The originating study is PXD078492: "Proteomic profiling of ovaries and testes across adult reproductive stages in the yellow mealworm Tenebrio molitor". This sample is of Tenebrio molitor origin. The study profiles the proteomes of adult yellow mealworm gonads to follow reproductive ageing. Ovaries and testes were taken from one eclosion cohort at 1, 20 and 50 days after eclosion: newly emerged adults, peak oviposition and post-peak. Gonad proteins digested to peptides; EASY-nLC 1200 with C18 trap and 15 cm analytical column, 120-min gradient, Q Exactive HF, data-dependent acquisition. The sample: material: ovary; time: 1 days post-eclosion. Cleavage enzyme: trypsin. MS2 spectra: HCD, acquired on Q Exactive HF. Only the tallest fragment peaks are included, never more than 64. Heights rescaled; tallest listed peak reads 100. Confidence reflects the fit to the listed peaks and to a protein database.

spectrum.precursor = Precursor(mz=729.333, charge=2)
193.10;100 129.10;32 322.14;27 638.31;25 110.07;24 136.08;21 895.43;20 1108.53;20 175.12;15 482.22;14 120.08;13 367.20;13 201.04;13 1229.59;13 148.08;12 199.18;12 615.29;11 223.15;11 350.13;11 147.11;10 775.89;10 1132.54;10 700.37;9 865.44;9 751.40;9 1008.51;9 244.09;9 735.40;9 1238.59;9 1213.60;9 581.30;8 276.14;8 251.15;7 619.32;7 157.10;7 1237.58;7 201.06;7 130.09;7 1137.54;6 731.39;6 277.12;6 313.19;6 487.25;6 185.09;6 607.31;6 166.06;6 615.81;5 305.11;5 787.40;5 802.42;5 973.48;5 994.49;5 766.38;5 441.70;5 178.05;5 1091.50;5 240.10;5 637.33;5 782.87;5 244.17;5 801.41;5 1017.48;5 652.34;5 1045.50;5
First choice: [Carbamidomethyl]-YENENIGVDGYK (prob. 75%) / YE[Carbamidomethyl]NENIGVDGYK (prob. 10%)
Localization is not certain.
Taxon: Tenebrio molitor; Precursor neutral mass: 1456.651 Da
Annotation, taking the likeliest candidate:
m/z 129.10: y1-H2O
m/z 130.09: y1-NH3
m/z 136.08: imm. Y
m/z 147.11: y1
m/z 157.10: internal GV
m/z 193.10: a1
m/z 244.09: internal EN
m/z 322.14: a2
m/z 350.13: b2
m/z 367.20: y3
m/z 482.22: y4
m/z 581.30: y5
m/z 638.31: y6
m/z 751.40: y7
m/z 865.44: y8
m/z 994.49: y9
m/z 1091.50: y10-NH3
m/z 1108.53: y10
m/z 1237.58: y11